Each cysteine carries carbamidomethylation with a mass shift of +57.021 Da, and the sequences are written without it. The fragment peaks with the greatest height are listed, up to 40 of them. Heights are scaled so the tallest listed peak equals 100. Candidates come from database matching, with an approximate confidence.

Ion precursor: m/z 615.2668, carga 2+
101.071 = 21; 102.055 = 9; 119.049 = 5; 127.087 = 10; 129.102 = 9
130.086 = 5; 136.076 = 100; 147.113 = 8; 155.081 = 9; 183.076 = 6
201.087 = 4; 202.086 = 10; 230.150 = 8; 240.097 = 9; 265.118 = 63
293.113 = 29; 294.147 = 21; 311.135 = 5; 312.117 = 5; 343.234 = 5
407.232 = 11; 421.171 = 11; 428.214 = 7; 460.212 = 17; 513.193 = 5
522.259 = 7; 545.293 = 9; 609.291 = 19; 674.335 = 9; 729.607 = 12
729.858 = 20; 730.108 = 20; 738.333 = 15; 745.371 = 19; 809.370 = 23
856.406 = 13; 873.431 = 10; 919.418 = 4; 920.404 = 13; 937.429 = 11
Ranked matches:
1) YEQAESDIM(ox)K (high)
Chemical formula: C51H80N12O21S
Theoretical neutral mass: 1228.5282 Da
Mass error: -7.4 ppm
Backbone bonds with an ion: 8 of 9
Order taken from the database: Y1-E2
Assignments:
| m/z | ion |
|---|---|
| 136.076 | imm(Y) |
| 265.118 | a2 |
| 293.113 | b2 |
| 809.370 | y7 |
| 101.071 | imm(Q) |
| 294.147 | y2 |
| 609.291 | y5 |
| 745.371 | y7-CH4SO |
| 460.212 | y8-H2O++ |
| 738.333 | y6 |
| 920.404 | y8-NH3 |
| 937.429 | y8 |
| 407.232 | y3 |
| 421.171 | b3 |
| 873.431 | y8-CH4SO |
| 129.102 | y1-H2O |
| 545.293 | y5-CH4SO |
| 674.335 | y6-CH4SO |
| 102.055 | imm(E) |
| 147.113 | y1 |
| 230.150 | y2-CH4SO |
| 522.259 | y4 |
| 183.076 | internal AE-H2O |
| 130.086 | y1-NH3 |
| 343.234 | y3-CH4SO |
| 201.087 | internal AE |
| 919.418 | y8-H2O |

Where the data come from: Organism of origin: Homo sapiens. Fragmentation was carried out by HCD.